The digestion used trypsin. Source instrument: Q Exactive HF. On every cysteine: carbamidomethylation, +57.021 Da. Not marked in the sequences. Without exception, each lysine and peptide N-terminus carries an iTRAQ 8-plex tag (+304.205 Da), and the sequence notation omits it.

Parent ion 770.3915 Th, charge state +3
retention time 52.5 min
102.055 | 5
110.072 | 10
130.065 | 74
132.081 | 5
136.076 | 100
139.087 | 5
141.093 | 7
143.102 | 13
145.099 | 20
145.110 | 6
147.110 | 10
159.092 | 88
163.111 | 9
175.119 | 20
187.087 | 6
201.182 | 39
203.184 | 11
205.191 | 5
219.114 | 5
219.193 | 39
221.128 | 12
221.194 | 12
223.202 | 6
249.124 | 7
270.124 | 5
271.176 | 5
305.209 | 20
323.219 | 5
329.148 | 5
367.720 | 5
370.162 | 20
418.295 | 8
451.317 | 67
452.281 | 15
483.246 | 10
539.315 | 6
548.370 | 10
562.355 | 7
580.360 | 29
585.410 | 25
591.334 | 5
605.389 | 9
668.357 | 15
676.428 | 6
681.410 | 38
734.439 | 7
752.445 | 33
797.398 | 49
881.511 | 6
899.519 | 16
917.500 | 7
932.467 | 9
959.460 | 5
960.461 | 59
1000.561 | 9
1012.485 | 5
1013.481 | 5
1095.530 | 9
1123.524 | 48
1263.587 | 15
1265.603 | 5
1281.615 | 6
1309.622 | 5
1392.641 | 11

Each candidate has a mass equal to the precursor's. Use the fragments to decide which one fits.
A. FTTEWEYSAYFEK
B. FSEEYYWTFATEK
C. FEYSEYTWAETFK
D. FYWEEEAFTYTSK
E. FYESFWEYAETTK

FSEEYYWTFATEK, listed as B.

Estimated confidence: almost certain
Annotation:
Imm-Y: 136.08
Imm-W: 159.09
y1: 451.32
b5: 960.46
b4: 797.40
b6: 1123.52
y3: 681.41
y4: 752.45
y2: 580.36
y5: 899.52
b1: 452.28
b3: 668.36
int(TF-CO): 221.13
b8-H2O: 1392.64
a6: 1095.53
y6: 1000.56
a5: 932.47
y2-H2O: 562.36
int(TF): 249.12
y4-H2O: 734.44
y5-H2O: 881.51
b2: 539.32
int(FA): 219.11
Imm-E: 102.06
y4-H2O++: 367.72